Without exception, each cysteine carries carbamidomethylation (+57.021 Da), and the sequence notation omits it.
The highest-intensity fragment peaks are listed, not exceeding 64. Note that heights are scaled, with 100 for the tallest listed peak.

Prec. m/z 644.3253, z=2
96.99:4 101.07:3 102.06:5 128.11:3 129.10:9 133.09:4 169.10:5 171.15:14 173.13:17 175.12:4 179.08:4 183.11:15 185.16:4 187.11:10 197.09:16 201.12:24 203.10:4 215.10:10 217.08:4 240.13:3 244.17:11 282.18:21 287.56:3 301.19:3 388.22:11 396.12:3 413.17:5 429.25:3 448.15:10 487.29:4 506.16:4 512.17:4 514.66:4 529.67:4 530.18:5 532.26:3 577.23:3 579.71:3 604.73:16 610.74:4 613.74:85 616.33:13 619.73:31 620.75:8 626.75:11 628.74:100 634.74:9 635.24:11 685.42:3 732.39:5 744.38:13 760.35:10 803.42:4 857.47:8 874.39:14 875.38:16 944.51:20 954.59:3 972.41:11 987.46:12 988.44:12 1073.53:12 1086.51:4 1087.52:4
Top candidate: VTVLDTN(deam)DNAPK
Match probability: 80%
Not ruled out: VTVLDTNDN(deam)APK (10%)
Protein match: Protocadherin 1 (Pcdh1, F7BJK1); Location: 107-118; Protein's organism: Mus musculus
Peaks accounted for (best match): 129.10 is y1-H2O, 173.13 is a2, 183.11 is b2-H2O, 201.12 is b2, 244.17 is y2, 282.18 is b3-H2O, 429.25 is y4, 744.38 is b7, 760.35 is y7, 875.38 is y8, 988.44 is y9, 1087.52 is y10

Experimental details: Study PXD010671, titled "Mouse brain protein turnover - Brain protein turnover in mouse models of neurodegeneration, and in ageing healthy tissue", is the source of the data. Source species: Mus musculus. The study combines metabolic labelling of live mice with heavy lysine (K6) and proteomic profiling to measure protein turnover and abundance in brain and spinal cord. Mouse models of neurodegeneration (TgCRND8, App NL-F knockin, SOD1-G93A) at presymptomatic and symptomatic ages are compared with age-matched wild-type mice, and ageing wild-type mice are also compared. The protein sample was treated with trypsin for digestion. Instrument and fragmentation method: Q Exactive, HCD.